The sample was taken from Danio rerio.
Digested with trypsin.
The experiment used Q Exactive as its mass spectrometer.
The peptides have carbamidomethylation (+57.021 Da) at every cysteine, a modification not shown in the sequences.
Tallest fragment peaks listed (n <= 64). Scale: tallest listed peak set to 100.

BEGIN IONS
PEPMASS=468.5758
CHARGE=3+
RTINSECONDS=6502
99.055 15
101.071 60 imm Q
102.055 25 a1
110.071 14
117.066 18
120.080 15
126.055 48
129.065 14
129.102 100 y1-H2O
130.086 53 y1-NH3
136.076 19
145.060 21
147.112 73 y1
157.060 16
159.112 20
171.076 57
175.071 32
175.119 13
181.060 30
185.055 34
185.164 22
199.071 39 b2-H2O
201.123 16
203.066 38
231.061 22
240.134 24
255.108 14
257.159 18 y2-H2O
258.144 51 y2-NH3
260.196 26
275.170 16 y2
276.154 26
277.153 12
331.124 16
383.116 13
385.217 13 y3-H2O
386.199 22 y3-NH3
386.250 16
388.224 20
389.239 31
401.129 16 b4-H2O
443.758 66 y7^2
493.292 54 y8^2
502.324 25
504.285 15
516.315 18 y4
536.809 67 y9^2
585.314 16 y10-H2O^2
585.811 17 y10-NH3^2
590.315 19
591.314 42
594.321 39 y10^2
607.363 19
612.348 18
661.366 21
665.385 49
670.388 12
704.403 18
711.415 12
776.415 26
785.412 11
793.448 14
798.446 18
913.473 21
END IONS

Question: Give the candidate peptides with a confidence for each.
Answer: ESDSVDRVLQQK (very strong)
Further peaks fit a co-eluting peptide: GSQYLLEK/2 at m/z 469.25, with 145.06 is b2; 276.15 is y2; 389.24 is y3; 502.32 is y4; 665.39 is y5; 793.45 is y6